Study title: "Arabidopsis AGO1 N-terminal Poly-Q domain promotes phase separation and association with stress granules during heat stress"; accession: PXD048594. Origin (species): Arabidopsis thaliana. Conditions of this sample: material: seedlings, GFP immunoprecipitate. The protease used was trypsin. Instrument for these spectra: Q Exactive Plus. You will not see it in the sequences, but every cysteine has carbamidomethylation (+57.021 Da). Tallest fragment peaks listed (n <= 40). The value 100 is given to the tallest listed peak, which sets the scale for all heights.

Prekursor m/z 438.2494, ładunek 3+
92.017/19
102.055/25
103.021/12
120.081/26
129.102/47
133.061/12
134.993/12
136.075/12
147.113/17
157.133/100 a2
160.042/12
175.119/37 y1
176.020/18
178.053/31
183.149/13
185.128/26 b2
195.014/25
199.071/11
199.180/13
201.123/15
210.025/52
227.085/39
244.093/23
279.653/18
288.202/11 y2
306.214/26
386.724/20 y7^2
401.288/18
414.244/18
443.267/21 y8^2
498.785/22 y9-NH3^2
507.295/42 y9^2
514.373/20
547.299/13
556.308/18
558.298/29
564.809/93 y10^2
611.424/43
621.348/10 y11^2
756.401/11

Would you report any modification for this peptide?
No reportable modification.

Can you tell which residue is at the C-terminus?
Arginine, symbol R.

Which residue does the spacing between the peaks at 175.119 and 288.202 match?
Spacing 113.083 -> leucine or isoleucine (L/I), residue mass 113.084.

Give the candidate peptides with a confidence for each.
ALDQLGVGDRLR (confidence 0.99)

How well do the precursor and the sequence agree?
The m/z should be 438.2492 in theory, so the error is +0.4 ppm.

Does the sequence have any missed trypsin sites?
Missed sites: 1, after R10.

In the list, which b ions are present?
b2.